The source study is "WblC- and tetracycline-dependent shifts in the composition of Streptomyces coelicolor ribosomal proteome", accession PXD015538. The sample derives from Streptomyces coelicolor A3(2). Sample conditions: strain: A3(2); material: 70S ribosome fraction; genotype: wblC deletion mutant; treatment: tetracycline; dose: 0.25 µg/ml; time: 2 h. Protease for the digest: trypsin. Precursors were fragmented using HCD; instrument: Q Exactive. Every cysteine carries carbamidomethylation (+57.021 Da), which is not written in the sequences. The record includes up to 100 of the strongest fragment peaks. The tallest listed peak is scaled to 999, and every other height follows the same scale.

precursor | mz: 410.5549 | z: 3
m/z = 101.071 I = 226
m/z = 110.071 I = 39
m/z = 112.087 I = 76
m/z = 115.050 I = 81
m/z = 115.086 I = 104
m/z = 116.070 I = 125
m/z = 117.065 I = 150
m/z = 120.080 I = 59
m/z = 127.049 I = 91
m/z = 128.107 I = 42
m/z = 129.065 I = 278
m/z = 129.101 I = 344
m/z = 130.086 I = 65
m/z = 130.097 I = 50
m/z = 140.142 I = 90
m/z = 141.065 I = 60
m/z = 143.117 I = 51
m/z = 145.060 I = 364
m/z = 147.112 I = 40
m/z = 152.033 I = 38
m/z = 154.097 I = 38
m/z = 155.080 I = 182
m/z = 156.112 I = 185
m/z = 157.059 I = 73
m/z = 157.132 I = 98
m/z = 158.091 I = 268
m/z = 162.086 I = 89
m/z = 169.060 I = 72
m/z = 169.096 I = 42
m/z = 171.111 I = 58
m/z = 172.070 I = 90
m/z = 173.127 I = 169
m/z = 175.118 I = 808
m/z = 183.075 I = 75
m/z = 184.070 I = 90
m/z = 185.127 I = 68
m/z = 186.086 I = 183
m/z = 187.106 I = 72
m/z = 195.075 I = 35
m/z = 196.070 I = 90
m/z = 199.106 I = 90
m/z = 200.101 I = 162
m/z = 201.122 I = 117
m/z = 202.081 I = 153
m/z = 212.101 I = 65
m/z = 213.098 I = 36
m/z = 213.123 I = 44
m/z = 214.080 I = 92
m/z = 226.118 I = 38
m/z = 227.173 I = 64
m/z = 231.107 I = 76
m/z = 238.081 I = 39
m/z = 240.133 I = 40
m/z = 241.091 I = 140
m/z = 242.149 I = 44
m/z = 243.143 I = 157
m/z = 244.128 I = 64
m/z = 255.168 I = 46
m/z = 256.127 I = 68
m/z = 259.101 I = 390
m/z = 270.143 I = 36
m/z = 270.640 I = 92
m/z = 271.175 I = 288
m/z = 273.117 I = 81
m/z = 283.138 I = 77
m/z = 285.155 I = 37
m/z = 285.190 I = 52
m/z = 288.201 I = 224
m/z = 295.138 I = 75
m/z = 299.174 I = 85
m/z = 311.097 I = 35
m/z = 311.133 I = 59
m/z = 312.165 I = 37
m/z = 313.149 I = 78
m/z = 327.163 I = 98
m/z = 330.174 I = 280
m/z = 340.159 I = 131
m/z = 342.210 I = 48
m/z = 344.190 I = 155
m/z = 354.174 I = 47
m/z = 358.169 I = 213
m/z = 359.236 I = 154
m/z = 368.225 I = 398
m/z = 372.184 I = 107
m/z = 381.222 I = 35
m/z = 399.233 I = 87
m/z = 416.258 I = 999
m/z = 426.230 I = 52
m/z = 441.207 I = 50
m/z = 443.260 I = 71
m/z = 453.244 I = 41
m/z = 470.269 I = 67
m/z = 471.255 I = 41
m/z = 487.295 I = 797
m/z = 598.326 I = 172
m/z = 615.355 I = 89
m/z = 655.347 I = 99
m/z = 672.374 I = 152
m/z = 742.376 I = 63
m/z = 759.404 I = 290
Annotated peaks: y1+ = 175.118; y2+ = 288.201; y3+ = 359.236; y4+ = 416.258; y5+ = 487.295; y6+ = 615.355; y7+ = 672.374; y8+ = 759.404; b2+ = 201.122; b5+ = 372.184; b6+ = 471.255; y1-NH3+ = 158.091; y2-NH3+ = 271.175; y3-NH3+ = 342.210; y4-NH3+ = 399.233; y5-NH3+ = 470.269; y6-NH3+ = 598.326; y7-NH3+ = 655.347; y8-NH3+ = 742.376; b3-H2O+ = 240.133; b5-H2O+ = 354.174; b6-H2O+ = 453.244; a2+ = 173.127; a5+ = 344.190; a6+ = 443.260; int GGG = 172.070; int SGG-H2O = 184.070; int AGA = 200.101; int SGG = 202.081; int GVS-H2O = 226.118; int GAL = 242.149; int GVS = 244.128; int SGGG = 259.101; int SGQ = 273.117; Q immonium = 101.071; R-NH3 immonium = 112.087
Proposed sequence: ISGGGVSGQAGALR
ID confidence: 99%
Monoisotopic mass: 1228.6524 Da | Share of listed intensity explained: 52% | Protein: Small ribosomal subunit protein uS9 (rpsI, Q53875) | Taxon: Streptomyces coelicolor | Precursor neutral mass: 1228.643 Da